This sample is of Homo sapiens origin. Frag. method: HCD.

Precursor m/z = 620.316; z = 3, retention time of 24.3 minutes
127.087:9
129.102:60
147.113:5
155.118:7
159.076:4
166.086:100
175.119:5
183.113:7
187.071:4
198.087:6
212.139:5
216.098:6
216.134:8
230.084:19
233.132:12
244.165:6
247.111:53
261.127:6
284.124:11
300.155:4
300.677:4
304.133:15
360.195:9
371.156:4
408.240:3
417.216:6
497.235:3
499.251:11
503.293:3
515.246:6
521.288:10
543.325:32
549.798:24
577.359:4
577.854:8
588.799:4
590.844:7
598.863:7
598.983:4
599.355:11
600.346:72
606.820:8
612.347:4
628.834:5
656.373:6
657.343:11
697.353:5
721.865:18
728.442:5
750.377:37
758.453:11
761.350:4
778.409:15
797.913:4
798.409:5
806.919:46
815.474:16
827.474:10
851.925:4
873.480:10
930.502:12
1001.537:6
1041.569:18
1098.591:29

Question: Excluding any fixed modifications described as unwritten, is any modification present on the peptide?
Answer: Yes. To report: oxidation on M2.

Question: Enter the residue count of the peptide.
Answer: It has 18 residues.

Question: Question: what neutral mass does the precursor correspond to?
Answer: Subtract 1.00728 from the m/z and multiply the result by 3: 1857.926 Da.

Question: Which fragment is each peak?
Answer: y5 503.29, y6 +P 600.35, y6²⁺ 300.68, y7 +K 728.44, y8 +S 815.47, y8²⁺ 408.24, y9 +D 930.50, y10 +A 1001.54, y11 +P 1098.59, y11²⁺ 549.80, y12²⁺ +N 606.82, y13²⁺ +T 657.34, y14²⁺ +E 721.87, y15²⁺ +G 750.38, y16²⁺ +L 806.92, b2 +VM[Oxidation] 247.11, b3 +L 360.20, b4 +G 417.22, b7 +ETN 761.35, y16-H2O²⁺ 797.91, y16-NH3²⁺ 798.41, b2-CH4SO 183.11, b7-CH4SO 697.35, precursor-CH4SO³⁺ 598.98, internal GT 159.08, internal GE 187.07, internal TN-H2O 198.09, internal TN 216.10, internal SK 216.13, internal M[Oxidation]L-CO 233.13, internal M[Oxidation]L 261.13, internal PAD 284.12, internal LGE 300.16, internal PADS 371.16, internal PADSK 499.25

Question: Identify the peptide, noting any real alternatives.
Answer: VM[Oxidation]LGETNPADSKPGTIRG
Estimated confidence: secure

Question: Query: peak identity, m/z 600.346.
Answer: At m/z 600.346: y6, corresponding to the last 6 residues (PGTIRG), charge 1+.

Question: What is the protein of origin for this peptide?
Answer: Putative nucleoside diphosphate kinase (NME2P1, O60361), residues 74 to 91; the same sequence is also encoded elsewhere (other genes: 2).

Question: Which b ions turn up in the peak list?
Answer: b2, b3, b4 and b7.